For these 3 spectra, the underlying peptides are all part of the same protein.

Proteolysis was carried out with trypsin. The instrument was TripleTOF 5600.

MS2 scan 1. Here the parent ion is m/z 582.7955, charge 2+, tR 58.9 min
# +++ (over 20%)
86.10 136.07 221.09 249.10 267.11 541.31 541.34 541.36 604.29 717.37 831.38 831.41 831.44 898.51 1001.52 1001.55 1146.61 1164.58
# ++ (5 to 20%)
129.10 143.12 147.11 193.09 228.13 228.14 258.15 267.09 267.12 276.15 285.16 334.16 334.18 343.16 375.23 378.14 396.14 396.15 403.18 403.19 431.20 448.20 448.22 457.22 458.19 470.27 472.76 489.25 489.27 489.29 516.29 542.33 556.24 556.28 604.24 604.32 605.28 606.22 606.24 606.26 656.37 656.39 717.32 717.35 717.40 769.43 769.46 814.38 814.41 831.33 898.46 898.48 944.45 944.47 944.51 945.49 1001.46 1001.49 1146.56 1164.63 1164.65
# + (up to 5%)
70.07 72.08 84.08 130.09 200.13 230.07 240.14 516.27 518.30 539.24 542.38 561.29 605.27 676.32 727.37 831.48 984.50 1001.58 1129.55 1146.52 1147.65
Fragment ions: 72.08 immonium V | 84.08 immonium K-NH3 | 86.10 immonium L/I | 129.10 y1-H2O | 130.09 y1-NH3 | 136.07 immonium Y | 147.11 y1 | 193.09 a2 | 221.09 b2 | 228.14 internal IN | 230.07 internal DN | 258.15 y2-H2O | 276.15 y2 | 285.16 internal GIN | 334.18 b3 | 343.16 internal NID | 375.23 y3 | 431.20 b4-NH3 | 448.22 b4 | 458.19 internal DNVE | 472.76 y8++ | 489.27 y4 | 561.29 b5 | 604.29 y5 | 605.28 y5 iso1 | 676.32 b6 | 717.37 y6 | 814.41 y7-NH3 | 831.41 y7 | 944.51 y8 | 984.50 y9-NH3 | 1001.46 b9-NH3 | 1001.52 y9 | 1164.58 prec
Peptide: YGINIDNVEK
Chance of being right: 99%
Competing matches: none found

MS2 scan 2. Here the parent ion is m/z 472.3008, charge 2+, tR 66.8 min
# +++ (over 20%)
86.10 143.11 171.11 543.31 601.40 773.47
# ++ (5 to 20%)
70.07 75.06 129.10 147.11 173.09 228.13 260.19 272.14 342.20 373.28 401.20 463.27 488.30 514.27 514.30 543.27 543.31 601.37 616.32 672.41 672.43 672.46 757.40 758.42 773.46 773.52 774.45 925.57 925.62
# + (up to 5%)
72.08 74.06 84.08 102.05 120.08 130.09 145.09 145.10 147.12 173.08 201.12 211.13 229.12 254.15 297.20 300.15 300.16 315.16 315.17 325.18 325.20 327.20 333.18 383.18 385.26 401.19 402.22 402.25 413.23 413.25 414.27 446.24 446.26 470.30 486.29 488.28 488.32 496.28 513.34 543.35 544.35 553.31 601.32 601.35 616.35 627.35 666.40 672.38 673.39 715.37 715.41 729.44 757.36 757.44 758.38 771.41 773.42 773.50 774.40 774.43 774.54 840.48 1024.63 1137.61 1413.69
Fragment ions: 74.06 immonium T | 84.08 immonium K-NH3 | 86.10 immonium L/I | 130.09 y1-NH3 | 143.11 a2 | 145.10 internal TA-CO | 147.12 y1 | 171.11 b2 | 173.09 internal TA | 229.12 internal ID | 254.15 b3-H2O | 260.19 y2 | 325.18 b4-H2O | 373.28 y3 | 401.20 internal TAID | 413.25 internal AIDI | 470.30 y4-H2O | 488.32 y4 | 553.31 b6-H2O | 601.40 y5 | 666.40 b7-H2O | 672.43 y6 | 773.47 y7
Peptide: GITAIDIIK
Chance of being right: 99%
Competing matches: none found

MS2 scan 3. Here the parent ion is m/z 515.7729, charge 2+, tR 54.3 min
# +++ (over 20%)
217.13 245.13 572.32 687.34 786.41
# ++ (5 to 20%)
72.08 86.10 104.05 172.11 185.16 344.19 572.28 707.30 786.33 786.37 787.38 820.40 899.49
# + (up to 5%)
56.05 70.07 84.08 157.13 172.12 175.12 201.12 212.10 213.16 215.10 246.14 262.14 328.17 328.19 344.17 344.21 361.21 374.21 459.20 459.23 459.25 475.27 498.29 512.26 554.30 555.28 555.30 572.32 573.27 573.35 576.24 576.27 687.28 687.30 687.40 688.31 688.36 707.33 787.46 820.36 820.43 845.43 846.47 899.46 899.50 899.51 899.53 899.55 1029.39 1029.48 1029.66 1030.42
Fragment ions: 70.07 immonium P | 72.08 immonium V | 86.10 immonium L/I | 104.05 immonium M | 175.12 y1 | 185.16 internal LV-CO | 212.10 internal PN | 213.16 internal LV | 215.10 internal VD | 217.13 a2 | 245.13 b2 | 262.14 y2 | 344.17 y6++ | 344.19 b3 | 361.21 y3 | 459.23 b4 | 475.27 y4 | 554.30 y5-H2O | 555.28 y5-NH3 | 572.32 y5 | 687.34 y6 | 786.41 y7 | 899.49 y8
Peptide: MLVDPNVSR
Chance of being right: 99%
Competing matches: none found

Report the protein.
Glycerol dehydratase (Lreu_1747, A5VMB2, Limosilactobacillus reuteri).

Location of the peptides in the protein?
YGINIDNVEK (70-79), MLVDPNVSR (91-99), GITAIDIIK (468-476).

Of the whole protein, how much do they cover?
That is 28 of 558 residues, so 5%.